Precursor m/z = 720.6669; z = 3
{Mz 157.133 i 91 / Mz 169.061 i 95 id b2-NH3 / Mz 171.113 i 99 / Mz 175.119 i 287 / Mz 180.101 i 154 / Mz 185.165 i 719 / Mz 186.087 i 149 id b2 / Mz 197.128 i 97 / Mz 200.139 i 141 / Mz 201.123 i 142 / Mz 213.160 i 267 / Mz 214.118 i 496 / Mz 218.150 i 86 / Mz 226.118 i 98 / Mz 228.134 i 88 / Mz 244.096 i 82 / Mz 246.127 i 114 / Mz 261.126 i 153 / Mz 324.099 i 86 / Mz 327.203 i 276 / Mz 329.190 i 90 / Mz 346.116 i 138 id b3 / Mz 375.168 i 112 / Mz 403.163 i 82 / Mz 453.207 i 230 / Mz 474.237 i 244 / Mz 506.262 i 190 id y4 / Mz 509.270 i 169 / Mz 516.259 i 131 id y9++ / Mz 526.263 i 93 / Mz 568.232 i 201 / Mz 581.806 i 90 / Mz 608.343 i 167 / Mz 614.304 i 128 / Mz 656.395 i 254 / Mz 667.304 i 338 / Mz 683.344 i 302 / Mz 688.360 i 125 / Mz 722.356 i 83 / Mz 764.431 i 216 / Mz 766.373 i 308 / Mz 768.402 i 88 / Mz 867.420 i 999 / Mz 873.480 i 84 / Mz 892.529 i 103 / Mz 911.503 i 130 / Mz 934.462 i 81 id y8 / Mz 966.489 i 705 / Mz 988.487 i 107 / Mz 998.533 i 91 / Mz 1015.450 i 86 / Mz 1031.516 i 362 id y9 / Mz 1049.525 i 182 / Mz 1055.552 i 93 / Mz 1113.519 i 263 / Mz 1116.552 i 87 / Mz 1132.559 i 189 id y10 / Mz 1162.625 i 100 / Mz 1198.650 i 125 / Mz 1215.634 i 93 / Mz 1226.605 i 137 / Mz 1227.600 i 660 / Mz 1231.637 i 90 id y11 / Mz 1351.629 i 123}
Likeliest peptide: GQC[+57.0215]LYC[+57.0215]FVTPNEGKPFDK (prob. 0.90)
Modified residues: carbamidomethylation on C3 and carbamidomethylation on C6
Calculated mass: 2158.9816 Da
Share of listed intensity explained: 11%
Cleavages seen: 7 of 17
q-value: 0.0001
Species: Nasonia vitripennis
Another precursor seems to contribute: VNLM[+15.9949]VTVVDYDR, charge 2, m/z 720.36; its peaks: 175.119 -> y1, 214.118 -> b2, 327.203 -> b3, 453.207 -> y3, 474.237 -> b4, 568.232 -> y4, 667.304 -> y5, 766.373 -> y6, 867.420 -> y7, 966.489 -> y8, 1113.519 -> y9, 1226.605 -> y10

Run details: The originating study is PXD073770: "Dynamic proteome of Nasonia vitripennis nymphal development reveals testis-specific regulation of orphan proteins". Species of origin: Nasonia vitripennis. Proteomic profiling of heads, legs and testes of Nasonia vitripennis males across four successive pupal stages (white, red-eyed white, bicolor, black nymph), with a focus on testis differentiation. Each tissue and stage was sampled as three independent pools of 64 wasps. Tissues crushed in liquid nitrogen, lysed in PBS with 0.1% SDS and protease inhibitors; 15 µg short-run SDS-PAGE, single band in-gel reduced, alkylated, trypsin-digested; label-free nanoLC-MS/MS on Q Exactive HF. Protease used: trypsin. The spectra were recorded on Q Exactive HF.